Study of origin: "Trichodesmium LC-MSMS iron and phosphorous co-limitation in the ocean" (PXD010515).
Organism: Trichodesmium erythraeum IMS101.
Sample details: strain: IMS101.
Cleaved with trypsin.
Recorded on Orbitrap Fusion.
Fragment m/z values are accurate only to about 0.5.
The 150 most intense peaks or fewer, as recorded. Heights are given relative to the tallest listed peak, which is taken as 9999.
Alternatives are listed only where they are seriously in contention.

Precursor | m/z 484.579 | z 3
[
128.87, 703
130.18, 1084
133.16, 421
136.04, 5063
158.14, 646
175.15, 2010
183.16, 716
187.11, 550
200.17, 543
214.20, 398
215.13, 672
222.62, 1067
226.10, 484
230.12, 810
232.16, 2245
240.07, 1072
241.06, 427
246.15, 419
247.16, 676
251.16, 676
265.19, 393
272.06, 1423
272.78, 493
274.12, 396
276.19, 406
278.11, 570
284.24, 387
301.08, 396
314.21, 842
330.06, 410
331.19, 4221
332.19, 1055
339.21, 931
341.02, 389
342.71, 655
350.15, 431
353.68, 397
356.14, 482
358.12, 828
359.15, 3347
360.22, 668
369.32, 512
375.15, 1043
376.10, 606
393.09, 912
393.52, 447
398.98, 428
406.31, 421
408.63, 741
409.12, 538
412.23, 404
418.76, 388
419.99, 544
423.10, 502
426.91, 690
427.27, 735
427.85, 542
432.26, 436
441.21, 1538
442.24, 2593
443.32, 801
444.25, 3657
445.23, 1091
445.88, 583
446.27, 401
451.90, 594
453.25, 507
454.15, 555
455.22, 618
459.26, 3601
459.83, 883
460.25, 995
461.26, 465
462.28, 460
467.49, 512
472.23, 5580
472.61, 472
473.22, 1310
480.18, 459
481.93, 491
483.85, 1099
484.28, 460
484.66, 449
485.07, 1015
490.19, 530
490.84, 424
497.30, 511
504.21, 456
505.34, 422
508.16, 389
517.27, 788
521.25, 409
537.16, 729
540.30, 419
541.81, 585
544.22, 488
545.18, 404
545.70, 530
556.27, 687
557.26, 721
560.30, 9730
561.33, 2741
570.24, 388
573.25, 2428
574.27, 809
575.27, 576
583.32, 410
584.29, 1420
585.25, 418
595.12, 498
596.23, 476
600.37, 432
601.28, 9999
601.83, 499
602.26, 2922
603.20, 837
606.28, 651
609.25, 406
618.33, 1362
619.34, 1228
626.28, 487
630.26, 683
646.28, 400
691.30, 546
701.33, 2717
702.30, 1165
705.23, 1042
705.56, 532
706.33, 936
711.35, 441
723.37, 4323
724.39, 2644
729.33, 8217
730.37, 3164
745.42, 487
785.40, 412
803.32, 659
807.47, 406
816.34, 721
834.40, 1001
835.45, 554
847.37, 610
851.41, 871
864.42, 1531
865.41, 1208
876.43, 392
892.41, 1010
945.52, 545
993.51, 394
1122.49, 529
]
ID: RDSIEQYTQVGR (high, 99%)
PTMs: none; Monoisotopic mass: 1450.7165 Da; Share of listed intensity explained: 51%; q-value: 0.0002; Precursor neutral mass: 1450.715 Da; Residues the ladder does not order: R1-D2
Identified fragments: 136.04 imm Y, 175.15 y1, 230.12 y4^2, 232.16 y2, 272.06 b2, 314.21 y3-NH3, 331.19 y3, 359.15 b3, 360.22 b3 M+1, 441.21 y4-H2O, 442.24 y4-NH3, 443.32 y4-NH3 M+1, 444.25 a4, 459.26 y4, 472.23 b4, 560.30 y5, 573.25 a5, 584.29 b5-NH3, 585.25 b5-NH3 M+1, 601.28 b5, 723.37 y6, 724.39 y6 M+1, 729.33 b6, 730.37 b6 M+1, 834.40 y7-NH3, 835.45 y7-NH3 M+1, 851.41 y7, 892.41 b7, 993.51 b8